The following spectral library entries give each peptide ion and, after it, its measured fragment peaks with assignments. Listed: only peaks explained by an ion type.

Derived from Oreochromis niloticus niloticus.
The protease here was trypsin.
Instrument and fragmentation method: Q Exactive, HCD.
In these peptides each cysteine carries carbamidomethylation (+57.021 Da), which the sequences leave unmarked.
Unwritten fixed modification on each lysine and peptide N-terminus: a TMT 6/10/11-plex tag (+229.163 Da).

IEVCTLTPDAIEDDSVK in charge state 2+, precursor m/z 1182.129
133.0434	24 <Imm-C(cam)>
213.0878	23 <int(PD)>
230.1706	999 <tag ion>
284.1254	62 <int(PDA)>
315.2600	259 <a1>
343.2550	387 <b1>
376.2764	706 <y1>
397.2110	27 <int(PDAI)>
444.3025	129 <a2>
472.2986	692 <b2>
475.3445	142 <y2>
543.3729	96 <a3>
562.3775	596 <y3>
571.3669	304 <b3>
677.4052	304 <y4>
703.4050	86 <a4>
731.3983	254 <b4>
792.4333	123 <y5>
804.4514	61 <a5>
814.4404	59 <b5-H2O>
832.4438	298 <b5>
917.5393	28 <a6>
921.4717	113 <y6>
927.5174	110 <b6-H2O>
945.5307	333 <b6>
1018.5864	53 <a7>
1028.5690	70 <b7-H2O>
1034.5559	65 <y7>
1046.5779	388 <b7>
1105.5985	227 <y8>
1173.1239	70 <p-H2O++>
1173.6248	124 <p-H2O++ isotope>
1220.6224	24 <y9>
1258.6555	116 <b9>
1317.6776	430 <y10>
1329.7009	33 <b10>
1418.7203	160 <y11>
1442.7781	28 <b11>
1531.8096	81 <y12>
1632.8542	26 <y13>
1792.8877	60 <y14>
1801.8645	63 <b14>
P(correct): 99%

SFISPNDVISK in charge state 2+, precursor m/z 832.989
120.0814	93 <Imm-F>
230.1706	999 <tag ion>
317.2030	164 <b1>
327.1290	45 <int(PND)>
376.2767	491 <y1>
436.2786	33 <a2>
463.3095	190 <y2>
464.2724	282 <b2>
549.3618	33 <a3>
576.3959	99 <y3>
577.3569	167 <b3>
664.3876	147 <b4>
675.4634	87 <y4>
990.5136	74 <b7>
1001.5881	121 <y7>
1088.6158	95 <y8>
P(correct): 99%